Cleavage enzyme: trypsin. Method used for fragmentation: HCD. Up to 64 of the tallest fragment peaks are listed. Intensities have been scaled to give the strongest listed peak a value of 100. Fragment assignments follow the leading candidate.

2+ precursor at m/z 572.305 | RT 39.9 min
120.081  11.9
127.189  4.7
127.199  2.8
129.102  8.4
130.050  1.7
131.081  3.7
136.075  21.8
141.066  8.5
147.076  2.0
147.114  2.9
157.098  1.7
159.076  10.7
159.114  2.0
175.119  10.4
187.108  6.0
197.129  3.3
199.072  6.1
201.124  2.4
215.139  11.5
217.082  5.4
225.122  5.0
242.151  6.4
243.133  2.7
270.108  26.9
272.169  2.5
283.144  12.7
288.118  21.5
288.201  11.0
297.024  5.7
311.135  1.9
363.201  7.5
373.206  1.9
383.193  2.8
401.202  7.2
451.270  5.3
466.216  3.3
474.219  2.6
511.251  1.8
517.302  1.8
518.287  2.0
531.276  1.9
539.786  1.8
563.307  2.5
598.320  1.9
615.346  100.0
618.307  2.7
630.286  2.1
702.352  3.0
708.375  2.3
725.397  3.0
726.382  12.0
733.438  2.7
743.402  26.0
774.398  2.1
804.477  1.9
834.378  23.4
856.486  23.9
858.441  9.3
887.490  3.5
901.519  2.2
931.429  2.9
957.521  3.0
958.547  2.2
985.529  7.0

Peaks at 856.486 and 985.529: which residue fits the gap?
Peak-to-peak difference 129.043; matches glutamate (E), residue mass 129.043.

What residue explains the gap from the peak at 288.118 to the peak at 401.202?
Measured gap 113.084 versus residue mass 113.084: a match to leucine or isoleucine (L/I).

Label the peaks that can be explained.
131.081 [a2]; 141.066 [b2-H2O]; 159.076 [b2]; 175.119 [y1]; 199.072 [int(SE-H2O)]; 215.139 [int(EL-CO)]; 217.082 [int(SE)]; 225.122 [int(EL-H2O)]; 242.151 [int(LQ)]; 243.133 [int(EL)]; 270.108 [b3-H2O]; 288.118 [b3]; 288.201 [y2]; 363.201 [y6-H2O 2+]; 373.206 [a4]; 383.193 [b4-H2O]; 401.202 [b4]; 511.251 [b5-H2O]; 518.287 [y4]; 598.320 [y5-NH3]; 615.346 [y5]; 725.397 [y6-H2O]; 726.382 [y6-NH3]; 743.402 [y6]; 856.486 [y7]; 985.529 [y8]

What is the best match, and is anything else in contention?
ASELQPTELR, secure, 99%

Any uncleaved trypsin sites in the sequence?
None were missed.

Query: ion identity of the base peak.
At m/z 615.346: y5, corresponding to the last 5 residues (PTELR), charge 1+.